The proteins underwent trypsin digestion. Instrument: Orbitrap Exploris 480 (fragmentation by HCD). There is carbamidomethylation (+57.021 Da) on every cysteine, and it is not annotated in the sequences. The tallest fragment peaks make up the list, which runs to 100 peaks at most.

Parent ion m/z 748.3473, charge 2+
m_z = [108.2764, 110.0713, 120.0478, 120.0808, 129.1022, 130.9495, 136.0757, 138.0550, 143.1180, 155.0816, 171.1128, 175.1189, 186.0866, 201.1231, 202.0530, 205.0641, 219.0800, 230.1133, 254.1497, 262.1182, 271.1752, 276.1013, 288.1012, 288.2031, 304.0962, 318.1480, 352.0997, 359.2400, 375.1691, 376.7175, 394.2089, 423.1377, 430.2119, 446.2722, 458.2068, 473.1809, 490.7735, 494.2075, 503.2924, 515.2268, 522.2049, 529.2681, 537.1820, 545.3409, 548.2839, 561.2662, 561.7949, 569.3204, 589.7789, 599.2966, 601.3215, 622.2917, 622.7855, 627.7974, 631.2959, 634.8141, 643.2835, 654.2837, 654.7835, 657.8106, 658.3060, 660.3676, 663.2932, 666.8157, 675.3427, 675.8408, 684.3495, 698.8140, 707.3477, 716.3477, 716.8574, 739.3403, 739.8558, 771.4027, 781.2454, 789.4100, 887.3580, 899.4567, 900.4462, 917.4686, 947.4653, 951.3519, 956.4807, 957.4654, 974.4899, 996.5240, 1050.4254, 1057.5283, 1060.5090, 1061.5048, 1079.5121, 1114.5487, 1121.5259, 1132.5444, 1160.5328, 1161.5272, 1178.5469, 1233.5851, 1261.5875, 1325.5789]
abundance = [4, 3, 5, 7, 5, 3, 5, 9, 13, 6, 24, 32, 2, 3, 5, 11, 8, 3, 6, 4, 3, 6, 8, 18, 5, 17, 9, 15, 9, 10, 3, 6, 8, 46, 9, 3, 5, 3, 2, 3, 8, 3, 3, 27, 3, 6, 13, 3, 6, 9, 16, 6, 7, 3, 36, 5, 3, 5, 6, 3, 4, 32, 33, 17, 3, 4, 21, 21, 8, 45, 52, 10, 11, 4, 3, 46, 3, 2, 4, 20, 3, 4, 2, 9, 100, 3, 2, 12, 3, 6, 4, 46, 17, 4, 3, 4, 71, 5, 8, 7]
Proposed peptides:
#1 VAM[Oxidation]GM[Oxidation]GQEDVSALR	0.99
Modifications: oxidation on M3 and oxidation on M5
Molecular formula: C59H102N18O23S2
Error: -0.4 ppm
Backbone bonds with an ion: 13 of 13
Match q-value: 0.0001
Fragment assignments:
143.1180 a2
171.1128 b2
175.1189 y1
186.0866 internal-GQ
205.0641 internal-M[Oxidation]G
219.0800 internal-AM[Oxidation]
254.1497 b3-CH4SO
271.1752 y2-NH3
276.1013 internal-AM[Oxidation]G
288.2031 y2
318.1480 b3
352.0997 internal-M[Oxidation]GM[Oxidation]
359.2400 y3
375.1691 b4
423.1377 internal-AM[Oxidation]GM[Oxidation]
446.2722 y4
458.2068 b5-CH4SO
494.2075 a5
515.2268 b6-CH4SO
522.2049 b5
529.2681 y10-CH4SO^2
545.3409 y5
561.2662 y10^2
589.7789 y11^2
631.2959 y12-CH4SO^2
643.2835 b7-CH4SO
654.2837 y12-H2O^2
654.7835 y12-NH3^2
660.3676 y6
663.2932 y12^2
666.8157 y13-CH4SO^2
698.8140 y13^2
716.3477 parent-CH4SO^2
739.3403 parent-H2O^2
771.4027 y7-H2O
789.4100 y7
887.3580 b9-CH4SO
899.4567 y8-H2O
900.4462 y8-NH3
917.4686 y8
951.3519 b9
956.4807 y9-H2O
957.4654 y9-NH3
974.4899 y9
1050.4254 b10
1057.5283 y10-CH4SO
1114.5487 y11-CH4SO
1121.5259 y10
1160.5328 y11-H2O
1161.5272 y11-NH3
1178.5469 y11
1261.5875 y12-CH4SO
1325.5789 y12